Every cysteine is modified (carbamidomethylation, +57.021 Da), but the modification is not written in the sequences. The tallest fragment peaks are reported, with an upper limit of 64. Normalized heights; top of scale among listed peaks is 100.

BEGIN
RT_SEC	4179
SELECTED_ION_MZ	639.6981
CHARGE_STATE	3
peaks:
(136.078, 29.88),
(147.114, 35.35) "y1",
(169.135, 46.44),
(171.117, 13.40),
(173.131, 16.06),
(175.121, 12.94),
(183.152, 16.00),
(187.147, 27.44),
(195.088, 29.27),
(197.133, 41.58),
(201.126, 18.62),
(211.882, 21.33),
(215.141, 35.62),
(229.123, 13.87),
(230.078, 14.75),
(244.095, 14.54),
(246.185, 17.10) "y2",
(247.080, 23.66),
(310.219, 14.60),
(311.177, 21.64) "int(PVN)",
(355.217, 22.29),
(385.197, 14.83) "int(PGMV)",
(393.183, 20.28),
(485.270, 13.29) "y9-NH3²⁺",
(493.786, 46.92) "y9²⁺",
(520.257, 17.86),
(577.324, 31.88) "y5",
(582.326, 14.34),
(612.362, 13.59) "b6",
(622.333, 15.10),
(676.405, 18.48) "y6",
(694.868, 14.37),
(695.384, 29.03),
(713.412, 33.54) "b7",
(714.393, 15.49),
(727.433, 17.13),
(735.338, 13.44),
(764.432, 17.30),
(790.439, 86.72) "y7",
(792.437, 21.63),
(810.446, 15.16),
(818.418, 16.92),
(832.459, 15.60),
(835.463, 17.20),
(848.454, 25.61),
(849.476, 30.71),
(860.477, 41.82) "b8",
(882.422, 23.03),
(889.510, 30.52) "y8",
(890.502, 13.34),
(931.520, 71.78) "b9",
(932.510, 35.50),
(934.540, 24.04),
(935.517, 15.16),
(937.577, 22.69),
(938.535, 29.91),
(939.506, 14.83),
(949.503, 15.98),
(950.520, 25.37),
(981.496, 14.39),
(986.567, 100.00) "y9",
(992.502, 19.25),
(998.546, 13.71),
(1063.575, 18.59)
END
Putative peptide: KPGMVVTFAPVNVTTEVK
Conf.: 0.99
Molecular formula: C87H145N21O25S
Theoretical neutral mass: 1916.0441 Da
Backbone bonds with an ion: 10 of 17
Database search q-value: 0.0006
Order not fixed by the main ion series: K1-V6, T14-E16

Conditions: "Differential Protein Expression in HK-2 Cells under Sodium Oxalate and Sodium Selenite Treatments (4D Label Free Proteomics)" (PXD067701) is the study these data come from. The sample comes from Homo sapiens. Sample details: strain: HK-2; material: cells; treatment: sodium oxalate. The proteins underwent trypsin digestion. Instrument: Q Exactive; fragmentation: HCD.